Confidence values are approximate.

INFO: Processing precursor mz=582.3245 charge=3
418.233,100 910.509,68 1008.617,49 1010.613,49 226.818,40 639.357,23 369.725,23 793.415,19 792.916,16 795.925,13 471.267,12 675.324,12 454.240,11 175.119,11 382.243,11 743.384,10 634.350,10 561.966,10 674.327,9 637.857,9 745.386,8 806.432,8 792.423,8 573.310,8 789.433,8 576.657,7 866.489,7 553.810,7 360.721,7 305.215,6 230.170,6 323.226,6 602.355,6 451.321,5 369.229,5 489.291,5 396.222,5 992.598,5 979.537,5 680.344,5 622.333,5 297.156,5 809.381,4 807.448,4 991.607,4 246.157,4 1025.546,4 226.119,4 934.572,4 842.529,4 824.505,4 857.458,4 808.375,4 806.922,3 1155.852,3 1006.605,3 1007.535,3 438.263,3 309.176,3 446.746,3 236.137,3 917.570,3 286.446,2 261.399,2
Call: [+304.2071]-RSATN[+0.9840]GLTPAPQAR
Reliability: almost certain, 99%
Modifications: a TMTpro tag on the N-terminus and deamidation on N5; Formula: C67[13C]7H126N22[15N]2O24; Monoisotopic mass: 1743.9552 Da; Backbone bonds with an ion: 7 of 13; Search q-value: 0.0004; Precursor neutral mass: 1743.952 Da; Residues whose order the peaks leave open: R1-T4, L7-T8, P9-A10, P11-Q12
Interpreted peaks:
  175.119 y1
  236.137 y4^2+
  246.157 y2
  297.156 APQ internal
  305.215 tag ion
  360.721 b4^2+
  418.233 b5^2+
  446.746 b6^2+
  454.240 y4-NH3
  471.267 y4
  553.810 b8^2+
  576.657 parent-NH3^3+
  602.355 b3-NH3
  622.333 y6-NH3
  637.857 b10^2+
  639.357 y6
  910.509 y9
  1007.535 y10-H2O
  1025.546 y10

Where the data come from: Protease: trypsin. Note that the instrument was Orbitrap Fusion Lumos.